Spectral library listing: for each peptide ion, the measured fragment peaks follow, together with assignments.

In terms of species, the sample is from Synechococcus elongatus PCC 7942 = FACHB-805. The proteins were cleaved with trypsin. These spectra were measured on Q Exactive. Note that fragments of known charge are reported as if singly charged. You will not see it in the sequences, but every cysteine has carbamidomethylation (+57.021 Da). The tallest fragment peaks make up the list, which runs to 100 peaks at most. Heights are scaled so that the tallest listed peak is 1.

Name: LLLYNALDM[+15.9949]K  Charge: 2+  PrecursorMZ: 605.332
    Masse 113.060, Int. 0.016
    Masse 115.075, Int. 0.021
    Masse 117.066, Int. 0.021
    Masse 120.081, Int. 0.022
    Masse 123.080, Int. 0.014
    Masse 129.054, Int. 0.054
    Masse 129.102, Int. 0.071 <y1-H2O>
    Masse 130.065, Int. 0.035
    Masse 130.086, Int. 0.043 <y1-NH3>
    Masse 132.081, Int. 0.043
    Masse 133.086, Int. 0.033
    Masse 136.076, Int. 0.213 <imm(Y)>
    Masse 143.081, Int. 0.014
    Masse 145.061, Int. 0.029
    Masse 147.113, Int. 0.042 <y1>
    Masse 158.092, Int. 0.014 <internal-NA-CO>
    Masse 159.092, Int. 0.178
    Masse 169.086, Int. 0.029
    Masse 170.060, Int. 0.033
    Masse 175.087, Int. 0.048
    Masse 175.144, Int. 0.082
    Masse 182.045, Int. 0.011
    Masse 183.113, Int. 0.010
    Masse 186.088, Int. 0.036 <internal-NA>
    Masse 187.086, Int. 0.025
    Masse 199.071, Int. 0.016
    Masse 199.181, Int. 1.000 <a2>
    Masse 201.123, Int. 0.017
    Masse 212.104, Int. 0.015
    Masse 216.114, Int. 0.020
    Masse 227.175, Int. 0.728 <b2>
    Masse 228.097, Int. 0.024
    Masse 230.150, Int. 0.066 <y2-CH4SO>
    Masse 244.109, Int. 0.016
    Masse 249.160, Int. 0.136 <internal-LY-CO>
    Masse 263.070, Int. 0.029 <internal-DM[+15.9949]>
    Masse 276.191, Int. 0.068
    Masse 277.154, Int. 0.044 <internal-LY>
    Masse 278.113, Int. 0.060 <internal-YN>
    Masse 294.148, Int. 0.295 <y2>
    Masse 295.239, Int. 0.020
    Masse 299.174, Int. 0.017
    Masse 321.131, Int. 0.029
    Masse 327.169, Int. 0.023
    Masse 340.259, Int. 0.051 <b3>
    Masse 345.179, Int. 0.076 <y3-CH4SO>
    Masse 345.217, Int. 0.016
    Masse 349.152, Int. 0.042 <internal-YNA>
    Masse 351.144, Int. 0.019
    Masse 390.236, Int. 0.050 <internal-LLY>
    Masse 391.198, Int. 0.025 <internal-LYN>
    Masse 409.174, Int. 0.133 <y3>
    Masse 414.195, Int. 0.030 <internal-NALD>
    Masse 417.212, Int. 0.027
    Masse 434.237, Int. 0.018
    Masse 447.193, Int. 0.013 <internal-ALDM[+15.9949]>
    Masse 447.256, Int. 0.411
    Masse 458.260, Int. 0.043 <y4-CH4SO>
    Masse 462.234, Int. 0.046 <internal-LYNA>
    Masse 503.271, Int. 0.011
    Masse 522.260, Int. 0.060 <y4>
    Masse 529.298, Int. 0.034 <y5-CH4SO>
    Masse 542.776, Int. 0.011
    Masse 575.297, Int. 0.011
    Masse 576.564, Int. 0.011
    Masse 577.264, Int. 0.013
    Masse 593.293, Int. 0.073 <y5>
    Masse 626.312, Int. 0.023
    Masse 633.334, Int. 0.054
    Masse 643.340, Int. 0.125 <y6-CH4SO>
    Masse 649.332, Int. 0.014
    Masse 690.349, Int. 0.101
    Masse 706.352, Int. 0.024
    Masse 707.339, Int. 0.175 <y6>
    Masse 777.390, Int. 0.167
    Masse 792.261, Int. 0.013
    Masse 793.382, Int. 0.037
    Masse 806.405, Int. 0.180 <y7-CH4SO>
    Masse 870.407, Int. 0.227 <y7>
    Masse 899.333, Int. 0.022
    Masse 905.358, Int. 0.017
    Masse 919.489, Int. 0.170 <y8-CH4SO>
    Masse 983.487, Int. 0.195 <y8>
    Masse 1032.579, Int. 0.018 <y9-CH4SO>
    Masse 1096.560, Int. 0.015 <y9>
    Masse 1097.581, Int. 0.016
Reliability: 0.99

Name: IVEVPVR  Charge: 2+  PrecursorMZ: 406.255
    Masse 110.071, Int. 0.062
    Masse 111.117, Int. 0.218
    Masse 115.021, Int. 0.066
    Masse 119.016, Int. 0.024
    Masse 120.081, Int. 0.071
    Masse 123.080, Int. 0.070
    Masse 123.988, Int. 0.077
    Masse 125.059, Int. 0.034
    Masse 125.096, Int. 0.023
    Masse 125.984, Int. 0.063
    Masse 129.018, Int. 0.057
    Masse 129.091, Int. 0.035
    Masse 129.101, Int. 0.047
    Masse 129.127, Int. 0.050
    Masse 132.977, Int. 0.050
    Masse 134.026, Int. 0.024
    Masse 134.973, Int. 0.068
    Masse 134.992, Int. 0.052
    Masse 136.075, Int. 0.208
    Masse 139.075, Int. 0.031
    Masse 143.117, Int. 0.044
    Masse 147.076, Int. 0.036
    Masse 149.023, Int. 0.034
    Masse 150.988, Int. 0.241
    Masse 152.984, Int. 0.112
    Masse 153.004, Int. 0.036
    Masse 153.091, Int. 0.025
    Masse 157.013, Int. 0.036
    Masse 158.092, Int. 0.071 <y1-NH3>
    Masse 158.973, Int. 0.025
    Masse 159.018, Int. 0.026
    Masse 160.043, Int. 0.050
    Masse 161.026, Int. 0.028
    Masse 169.086, Int. 0.058
    Masse 169.133, Int. 0.068
    Masse 171.113, Int. 0.029
    Masse 174.004, Int. 0.074
    Masse 175.118, Int. 0.313 <y1>
    Masse 175.999, Int. 0.048
    Masse 176.019, Int. 0.157
    Masse 178.015, Int. 0.141
    Masse 178.052, Int. 0.087
    Masse 179.036, Int. 0.031
    Masse 183.113, Int. 0.030
    Masse 185.080, Int. 0.072
    Masse 185.164, Int. 0.747 <a2>
    Masse 186.971, Int. 0.022
    Masse 189.993, Int. 0.030
    Masse 192.014, Int. 0.134
    Masse 192.102, Int. 0.041
    Masse 192.999, Int. 0.563
    Masse 193.083, Int. 0.215
    Masse 194.012, Int. 0.039
    Masse 194.030, Int. 0.076
    Masse 194.994, Int. 0.578
    Masse 195.031, Int. 0.020
    Masse 195.100, Int. 0.020
    Masse 196.025, Int. 0.074
    Masse 197.128, Int. 0.041
    Masse 201.123, Int. 0.088
    Masse 202.891, Int. 0.026
    Masse 205.899, Int. 0.041
    Masse 210.025, Int. 1.000
    Masse 211.009, Int. 0.317
    Masse 212.021, Int. 0.718
    Masse 213.005, Int. 0.284
    Masse 213.160, Int. 0.184 <b2>
    Masse 214.893, Int. 0.020
    Masse 222.878, Int. 0.023
    Masse 229.118, Int. 0.058
    Masse 233.127, Int. 0.100
    Masse 235.094, Int. 0.315
    Masse 237.108, Int. 0.209
    Masse 261.124, Int. 0.066
    Masse 268.040, Int. 0.040
    Masse 292.865, Int. 0.026
    Masse 294.861, Int. 0.031
    Masse 307.118, Int. 0.036
    Masse 310.140, Int. 0.026
    Masse 312.871, Int. 0.166
    Masse 316.865, Int. 0.039
    Masse 327.995, Int. 0.037
    Masse 335.149, Int. 0.037
    Masse 353.120, Int. 0.032
    Masse 354.212, Int. 0.254 <y3-NH3>
    Masse 364.017, Int. 0.089
    Masse 371.238, Int. 0.219 <y3>
    Masse 388.849, Int. 0.062
    Masse 395.203, Int. 0.198
    Masse 453.287, Int. 0.022
    Masse 468.399, Int. 0.022
    Masse 470.307, Int. 0.307 <y4>
    Masse 510.233, Int. 0.053
    Masse 548.319, Int. 0.039
    Masse 581.338, Int. 0.054 <y5-H2O>
    Masse 599.350, Int. 0.941 <y5>
    Masse 641.266, Int. 0.054
    Masse 698.290, Int. 0.205
    Masse 698.417, Int. 0.234 <y6>
    Masse 738.233, Int. 0.024
Reliability: 0.98

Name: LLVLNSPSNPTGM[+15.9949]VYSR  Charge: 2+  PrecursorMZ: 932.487
    Masse 129.102, Int. 0.037
    Masse 136.076, Int. 0.165 <imm(Y)>
    Masse 137.889, Int. 0.040
    Masse 144.004, Int. 0.042
    Masse 175.119, Int. 0.116 <y1>
    Masse 187.688, Int. 0.054
    Masse 199.105, Int. 0.045 <internal-PT>
    Masse 199.181, Int. 0.473 <a2>
    Masse 202.083, Int. 0.100 <internal-NS>
    Masse 213.161, Int. 0.186 <internal-LV>
    Masse 227.175, Int. 1.000 <b2>
    Masse 228.134, Int. 0.060 <internal-LN>
    Masse 262.151, Int. 0.088 <y2>
    Masse 278.749, Int. 0.058
    Masse 300.118, Int. 0.062
    Masse 326.244, Int. 0.568 <b3>
    Masse 327.203, Int. 0.062 <internal-VLN>
    Masse 374.906, Int. 0.068
    Masse 425.213, Int. 0.103 <y3>
    Masse 710.730, Int. 0.077
    Masse 769.417, Int. 0.078
    Masse 854.955, Int. 0.067
    Masse 862.453, Int. 0.073
    Masse 903.309, Int. 0.076
    Masse 926.432, Int. 0.212 <y8>
    Masse 1160.569, Int. 0.358 <y11-CH4SO>
    Masse 1224.559, Int. 0.472 <y11>
    Masse 1425.621, Int. 0.137 <y13>
Reliability: 0.99

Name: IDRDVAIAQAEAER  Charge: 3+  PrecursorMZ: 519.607
    Masse 110.061, Int. 0.034
    Masse 113.071, Int. 0.031
    Masse 115.076, Int. 0.153
    Masse 115.086, Int. 0.086
    Masse 116.071, Int. 0.107
    Masse 120.081, Int. 0.117
    Masse 123.081, Int. 0.164
    Masse 127.075, Int. 0.076
    Masse 127.087, Int. 0.038
    Masse 129.066, Int. 0.071
    Masse 129.090, Int. 0.037
    Masse 129.102, Int. 0.042
    Masse 136.076, Int. 0.753
    Masse 139.075, Int. 0.033
    Masse 149.045, Int. 0.129
    Masse 151.076, Int. 0.040
    Masse 155.082, Int. 0.078
    Masse 155.107, Int. 0.065
    Masse 157.134, Int. 0.125
    Masse 158.092, Int. 0.119 <y1-NH3>
    Masse 167.055, Int. 0.297
    Masse 169.086, Int. 0.272
    Masse 173.093, Int. 0.078
    Masse 175.119, Int. 0.516 <y1>
    Masse 183.077, Int. 0.177
    Masse 185.081, Int. 0.047
    Masse 197.079, Int. 0.046
    Masse 200.103, Int. 0.216
    Masse 201.087, Int. 0.152
    Masse 225.042, Int. 0.046
    Masse 225.111, Int. 0.079
    Masse 227.128, Int. 0.178
    Masse 237.112, Int. 0.127
    Masse 239.094, Int. 0.065
    Masse 241.108, Int. 0.047
    Masse 246.156, Int. 0.170
    Masse 249.160, Int. 0.296
    Masse 265.105, Int. 0.188
    Masse 271.116, Int. 0.252
    Masse 272.149, Int. 0.094
    Masse 273.131, Int. 0.090
    Masse 277.105, Int. 0.151
    Masse 289.104, Int. 0.063
    Masse 290.160, Int. 0.169
    Masse 299.061, Int. 1.000
    Masse 307.116, Int. 0.066
    Masse 319.349, Int. 0.052
    Masse 344.976, Int. 0.055
    Masse 359.027, Int. 0.139
    Masse 375.198, Int. 0.226 <y3>
    Masse 415.039, Int. 0.147
    Masse 485.699, Int. 0.059
    Masse 500.241, Int. 0.061 <b4>
    Masse 504.243, Int. 0.198 <y4>
    Masse 534.758, Int. 0.055
    Masse 560.276, Int. 0.475
    Masse 575.277, Int. 0.596 <y5>
    Masse 642.360, Int. 0.096 <a6>
    Masse 648.331, Int. 0.064
    Masse 670.353, Int. 0.853 <b6>
    Masse 685.322, Int. 0.067 <y6-H2O>
    Masse 686.308, Int. 0.160 <y6-NH3>
    Masse 703.340, Int. 0.177 <y6>
    Masse 741.381, Int. 0.093
    Masse 755.447, Int. 0.156
    Masse 763.357, Int. 0.164
    Masse 774.374, Int. 0.171 <y7>
    Masse 783.433, Int. 0.286 <b7>
    Masse 854.475, Int. 0.113 <b8>
    Masse 855.480, Int. 0.124
    Masse 956.141, Int. 0.069
    Masse 1030.149, Int. 0.067
    Masse 1522.525, Int. 0.072
Reliability: 0.99

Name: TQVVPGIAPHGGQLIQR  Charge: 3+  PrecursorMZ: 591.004
    Masse 110.071, Int. 0.056 <imm(H)>
    Masse 113.096, Int. 0.013
    Masse 115.076, Int. 0.025
    Masse 119.082, Int. 0.372
    Masse 123.080, Int. 0.013
    Masse 127.086, Int. 0.019
    Masse 129.102, Int. 0.021
    Masse 133.061, Int. 0.243
    Masse 136.076, Int. 0.076
    Masse 136.112, Int. 0.036
    Masse 138.128, Int. 0.098
    Masse 140.143, Int. 0.057
    Masse 141.103, Int. 0.016
    Masse 143.117, Int. 0.025
    Masse 152.984, Int. 0.010
    Masse 153.091, Int. 0.013
    Masse 155.069, Int. 0.014
    Masse 155.081, Int. 0.249
    Masse 157.133, Int. 0.014
    Masse 169.061, Int. 0.014
    Masse 169.085, Int. 0.039
    Masse 171.113, Int. 0.036
    Masse 171.149, Int. 0.050
    Masse 173.129, Int. 0.013
    Masse 175.119, Int. 0.086 <y1>
    Masse 176.020, Int. 0.212
    Masse 178.051, Int. 0.044
    Masse 185.165, Int. 0.060
    Masse 186.087, Int. 0.032
    Masse 187.072, Int. 0.027
    Masse 187.108, Int. 0.028
    Masse 187.143, Int. 0.010
    Masse 192.999, Int. 0.017
    Masse 194.031, Int. 0.019
    Masse 195.076, Int. 0.142
    Masse 197.128, Int. 0.019
    Masse 199.144, Int. 0.017
    Masse 200.140, Int. 0.027
    Masse 201.123, Int. 0.027
    Masse 202.118, Int. 0.034 <a2>
    Masse 204.098, Int. 0.036
    Masse 204.949, Int. 0.010
    Masse 207.123, Int. 0.018
    Masse 210.025, Int. 0.037
    Masse 211.009, Int. 0.106
    Masse 211.026, Int. 0.011
    Masse 211.096, Int. 0.011
    Masse 212.103, Int. 0.054 <b2-H2O>
    Masse 213.005, Int. 0.040
    Masse 213.087, Int. 0.029 <b2-NH3>
    Masse 213.160, Int. 0.017
    Masse 219.134, Int. 0.020
    Masse 223.133, Int. 0.013
    Masse 226.119, Int. 0.010
    Masse 230.113, Int. 1.000 <b2>
    Masse 235.119, Int. 0.070
    Masse 236.039, Int. 0.035
    Masse 240.171, Int. 0.059
    Masse 242.146, Int. 0.018
    Masse 246.941, Int. 0.015
    Masse 254.150, Int. 0.068 <internal-VPG>
    Masse 255.152, Int. 0.071
    Masse 258.023, Int. 0.105
    Masse 268.165, Int. 0.271 <internal-PGI>
    Masse 272.160, Int. 0.078
    Masse 274.017, Int. 0.142
    Masse 284.160, Int. 0.041
    Masse 329.182, Int. 0.382 <b3>
    Masse 339.141, Int. 0.302
    Masse 339.203, Int. 0.142 <internal-PGIA>
    Masse 341.119, Int. 0.051
    Masse 341.157, Int. 0.094
    Masse 353.157, Int. 0.169
    Masse 354.222, Int. 0.067
    Masse 355.134, Int. 0.219
    Masse 355.175, Int. 0.434
    Masse 357.154, Int. 0.107
    Masse 375.067, Int. 0.075
    Masse 517.314, Int. 0.021
    Masse 714.425, Int. 0.024 <y6>
    Masse 771.451, Int. 0.142 <y7>
    Masse 908.506, Int. 0.057 <y8>
    Masse 1005.556, Int. 0.532 <y9>
    Masse 1076.598, Int. 0.091 <y10>
    Masse 1097.170, Int. 0.016
Reliability: 0.99

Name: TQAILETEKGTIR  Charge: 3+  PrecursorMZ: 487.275
    Masse 110.071, Int. 0.037
    Masse 115.087, Int. 0.055
    Masse 116.071, Int. 0.043
    Masse 119.082, Int. 1.000
    Masse 120.081, Int. 0.329
    Masse 123.080, Int. 0.055
    Masse 127.087, Int. 0.041
    Masse 129.066, Int. 0.057
    Masse 129.102, Int. 0.362
    Masse 130.049, Int. 0.044
    Masse 131.118, Int. 0.045
    Masse 134.993, Int. 0.042
    Masse 136.076, Int. 0.104
    Masse 139.075, Int. 0.035
    Masse 140.070, Int. 0.059
    Masse 147.112, Int. 0.060
    Masse 155.081, Int. 0.061
    Masse 157.134, Int. 0.654
    Masse 158.092, Int. 0.078 <y1-NH3>
    Masse 171.149, Int. 0.239
    Masse 172.108, Int. 0.045
    Masse 173.128, Int. 0.040
    Masse 175.119, Int. 0.400 <y1>
    Masse 178.050, Int. 0.064
    Masse 182.092, Int. 0.041
    Masse 184.053, Int. 0.057
    Masse 185.092, Int. 0.042
    Masse 185.128, Int. 0.495
    Masse 185.164, Int. 0.046
    Masse 186.088, Int. 0.032
    Masse 187.071, Int. 0.034
    Masse 195.076, Int. 0.477
    Masse 196.098, Int. 0.032
    Masse 197.107, Int. 0.105
    Masse 198.123, Int. 0.072
    Masse 199.144, Int. 0.096
    Masse 199.180, Int. 0.168
    Masse 200.102, Int. 0.035
    Masse 202.119, Int. 0.066 <a2>
    Masse 203.057, Int. 0.145
    Masse 203.102, Int. 0.042
    Masse 212.103, Int. 0.132 <b2-H2O>
    Masse 213.087, Int. 0.084 <b2-NH3>
    Masse 214.119, Int. 0.081
    Masse 215.139, Int. 0.156
    Masse 217.133, Int. 0.162
    Masse 224.130, Int. 0.041
    Masse 225.139, Int. 0.049
    Masse 226.028, Int. 0.058
    Masse 226.119, Int. 0.169
    Masse 226.155, Int. 0.034
    Masse 227.175, Int. 0.092
    Masse 230.113, Int. 0.660 <b2>
    Masse 231.097, Int. 0.034
    Masse 240.097, Int. 0.032
    Masse 240.134, Int. 0.038
    Masse 242.024, Int. 0.034
    Masse 243.133, Int. 0.176
    Masse 244.038, Int. 0.041
    Masse 245.129, Int. 0.084
    Masse 270.019, Int. 0.205
    Masse 288.029, Int. 0.060
    Masse 288.203, Int. 0.250 <y2>
    Masse 298.050, Int. 0.053
    Masse 298.212, Int. 0.104 <internal-AIL>
    Masse 299.042, Int. 0.075
    Masse 301.150, Int. 0.177 <b3>
    Masse 317.054, Int. 0.086
    Masse 317.188, Int. 0.780
    Masse 326.082, Int. 0.080
    Masse 335.061, Int. 0.067
    Masse 358.916, Int. 0.039
    Masse 359.911, Int. 0.053
    Masse 373.150, Int. 0.075
    Masse 389.250, Int. 0.032 <y3>
    Masse 402.246, Int. 0.032
    Masse 402.732, Int. 0.051 <y7 2+>
    Masse 405.711, Int. 0.036
    Masse 409.245, Int. 0.033
    Masse 425.205, Int. 0.033
    Masse 446.272, Int. 0.531 <y4>
    Masse 474.267, Int. 0.138
    Masse 503.296, Int. 0.064
    Masse 574.367, Int. 0.376 <y5>
    Masse 600.348, Int. 0.037
    Masse 602.324, Int. 0.270
    Masse 603.344, Int. 0.036
    Masse 703.409, Int. 0.228 <y6>
    Masse 712.374, Int. 0.044
    Masse 713.357, Int. 0.101
    Masse 730.386, Int. 0.326
    Masse 756.353, Int. 0.039
    Masse 804.457, Int. 0.572 <y7>
    Masse 827.438, Int. 0.252
    Masse 858.362, Int. 0.031
    Masse 915.489, Int. 0.076 <y8-H2O>
    Masse 933.500, Int. 0.638 <y8>
    Masse 1046.584, Int. 0.650 <y9>
    Masse 1159.671, Int. 0.039 <y10>
    Masse 1230.700, Int. 0.110 <y11>
Reliability: 0.99